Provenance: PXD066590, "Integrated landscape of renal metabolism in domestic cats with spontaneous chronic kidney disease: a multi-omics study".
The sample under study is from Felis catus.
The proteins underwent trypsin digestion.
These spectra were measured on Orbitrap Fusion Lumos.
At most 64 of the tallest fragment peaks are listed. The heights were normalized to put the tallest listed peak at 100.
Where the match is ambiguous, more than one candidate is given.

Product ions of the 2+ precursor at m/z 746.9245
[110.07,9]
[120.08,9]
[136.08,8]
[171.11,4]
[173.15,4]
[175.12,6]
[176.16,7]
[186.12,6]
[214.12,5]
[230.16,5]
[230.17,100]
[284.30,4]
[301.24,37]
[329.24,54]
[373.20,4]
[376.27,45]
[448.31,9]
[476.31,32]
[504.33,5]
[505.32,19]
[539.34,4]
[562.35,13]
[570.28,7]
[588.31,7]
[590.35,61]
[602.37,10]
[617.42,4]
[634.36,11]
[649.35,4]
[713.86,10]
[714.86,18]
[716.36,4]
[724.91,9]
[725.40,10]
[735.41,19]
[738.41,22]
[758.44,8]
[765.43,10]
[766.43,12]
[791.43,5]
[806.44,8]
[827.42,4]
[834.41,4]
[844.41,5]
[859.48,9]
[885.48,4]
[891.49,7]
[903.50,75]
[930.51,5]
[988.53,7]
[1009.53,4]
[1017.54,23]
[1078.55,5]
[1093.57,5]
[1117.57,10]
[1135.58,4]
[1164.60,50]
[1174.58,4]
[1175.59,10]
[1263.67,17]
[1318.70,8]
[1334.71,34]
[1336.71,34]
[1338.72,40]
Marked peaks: y1 at 376.27 | y2 at 505.32 | y3 at 634.36 | y4 at 735.41 | y5 at 806.44 | y6 at 903.50 | y7 at 1017.54 | y8 at 1164.60 | b1 at 329.24 | b2 at 476.31 | b3 at 590.35 | b5 at 758.44 | b6 at 859.48 | b7 at 988.53 | b8 at 1117.57 | y6-H2O at 885.48 | a1 at 301.24 | a2 at 448.31 | a3 at 562.35 | precursor-NH3++ at 738.41 | F immonium at 120.08 | intact tag at 230.17
Possible identities:
#1 [+229.1629]-VFNPATEEK[+229.1629] (99%)
Theoretical neutral mass: 1491.8339 Da | Matched intensity: 63% | Cleavages seen: 8 of 8 | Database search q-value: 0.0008 | Protein match: Aldehyde dehydrogenase domain-containing protein (ALDH1A1, A0ABI7Y9T4) | Measured neutral mass: 1491.834 Da